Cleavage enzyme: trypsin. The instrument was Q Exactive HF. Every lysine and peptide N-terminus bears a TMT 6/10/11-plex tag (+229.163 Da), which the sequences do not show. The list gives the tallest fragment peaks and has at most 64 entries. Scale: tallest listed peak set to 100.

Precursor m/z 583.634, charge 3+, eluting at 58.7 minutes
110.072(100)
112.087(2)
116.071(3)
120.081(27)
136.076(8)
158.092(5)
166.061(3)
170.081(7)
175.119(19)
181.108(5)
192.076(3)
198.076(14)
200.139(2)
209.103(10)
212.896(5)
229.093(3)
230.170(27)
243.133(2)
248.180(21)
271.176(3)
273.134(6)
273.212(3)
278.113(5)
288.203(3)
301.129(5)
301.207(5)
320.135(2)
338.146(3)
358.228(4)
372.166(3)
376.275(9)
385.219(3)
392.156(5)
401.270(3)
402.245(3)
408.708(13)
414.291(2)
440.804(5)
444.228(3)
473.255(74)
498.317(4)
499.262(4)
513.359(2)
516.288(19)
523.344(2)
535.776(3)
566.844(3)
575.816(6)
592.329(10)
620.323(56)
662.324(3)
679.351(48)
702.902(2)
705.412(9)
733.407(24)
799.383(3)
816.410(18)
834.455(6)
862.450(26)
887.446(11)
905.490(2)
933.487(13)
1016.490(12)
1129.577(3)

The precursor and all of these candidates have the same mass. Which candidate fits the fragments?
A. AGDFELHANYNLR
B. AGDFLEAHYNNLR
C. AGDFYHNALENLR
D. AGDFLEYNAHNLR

AGDFLEAHYNNLR, choice B. b and y ions with a match: 13 for A, 19 for B, 8 for C and 13 for D.

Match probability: 0.99
Ions assigned:
110.072	imm. H
112.087	imm. R-17
120.081	imm. F
136.076	imm. Y
158.092	y1-17
175.119	y1
181.108	internal-AH-28
209.103	internal-AH
229.093	internal-NN
230.170	intact tag
243.133	internal-LE
271.176	y2-17
273.134	internal-HY-28
273.212	a1
278.113	internal-YN
288.203	y2
301.129	internal-HY
301.207	b1
320.135	internal-EAH-18
338.146	internal-EAH
358.228	b2
372.166	internal-AHY
385.219	y3-17
392.156	internal-YNN
402.245	y3
408.708	y6^2
444.228	y7^2
473.255	b3
499.262	y4-17
516.288	y4
535.776	b8^2
592.329	a4
620.323	b4
662.324	y5-17
679.351	y5
705.412	a5
733.407	b5
799.383	y6-17
816.410	y6
834.455	a6
862.450	b6
887.446	y7
905.490	a7
933.487	b7
1016.490	y8
1129.577	y9